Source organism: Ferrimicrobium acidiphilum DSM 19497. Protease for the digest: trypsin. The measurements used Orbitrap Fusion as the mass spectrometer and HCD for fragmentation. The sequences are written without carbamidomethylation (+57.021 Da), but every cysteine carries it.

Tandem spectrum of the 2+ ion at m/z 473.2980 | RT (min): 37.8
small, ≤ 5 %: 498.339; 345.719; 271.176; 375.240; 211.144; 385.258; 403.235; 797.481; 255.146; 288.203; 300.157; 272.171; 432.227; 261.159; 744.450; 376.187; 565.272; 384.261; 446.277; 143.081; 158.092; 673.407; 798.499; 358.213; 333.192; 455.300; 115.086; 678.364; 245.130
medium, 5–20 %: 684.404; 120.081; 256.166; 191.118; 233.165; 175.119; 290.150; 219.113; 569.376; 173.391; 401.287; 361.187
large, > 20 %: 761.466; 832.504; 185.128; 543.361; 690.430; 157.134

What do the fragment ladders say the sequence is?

Precursor m/z 473.2980, charge 2+, neutral mass 944.581 Da.

y series from the C-terminal end, starting value H2O + H+ (19.018):
y1 175.119: +156.101 = R
y2 288.203: +113.084 = L/I
y3 401.287: +113.084 = L/I
y5 543.361: +142.074 = maybe A + A
y6 690.430: +147.069 = F
y7 761.466: +71.036 = A
y8 832.504: +71.038 = A
Intact peptide (MH+) less the final y ion: 113.08 = L/I

b-ion ladder, read starting at the N-terminus, from a single proton (1.007):
b2 185.128: +184.121 = a gap (could be A + L/I, in either order)
b3 256.166: +71.038 = A
b4 403.235: +147.069 = F

That gives LAAF<142.074>LLR; these steps do not settle the rest. Leu and Ile weigh the same, so both are written L.

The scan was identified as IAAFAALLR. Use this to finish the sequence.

142.074 Da is AA, whose residues add up to 142.074.
Peptide mass: 944.581 Da (calculated).

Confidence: firm, 99%
Assigned peaks: 175.119 [y1]; 288.203 [y2]; 401.287 [y3]; 543.361 [y5]; 690.430 [y6]; 345.719 [y6(2+)]; 761.466 [y7]; 832.504 [y8]; 185.128 [b2]; 256.166 [b3]; 403.235 [b4]; 158.092 [y1-NH3]; 271.176 [y2-NH3]; 384.261 [y3-NH3]; 455.300 [y4-NH3]; 673.407 [y6-NH3]; 157.134 [a2]; 375.240 [a4]; 115.086 [internal AA-CO]; 143.081 [internal AA]; 191.118 [internal AF-CO]; 219.113 [internal AF]; 290.150 [internal AAF]; 361.187 [internal AAFA]; 120.081 [immonium F]
Likely also present: FLDALLPR (2+, m/z 472.78): 261.159 [b2]; 272.171 [y2]; 376.187 [b3]; 385.258 [y3]; 498.339 [y4]; 569.376 [y5]; 684.404 [y6]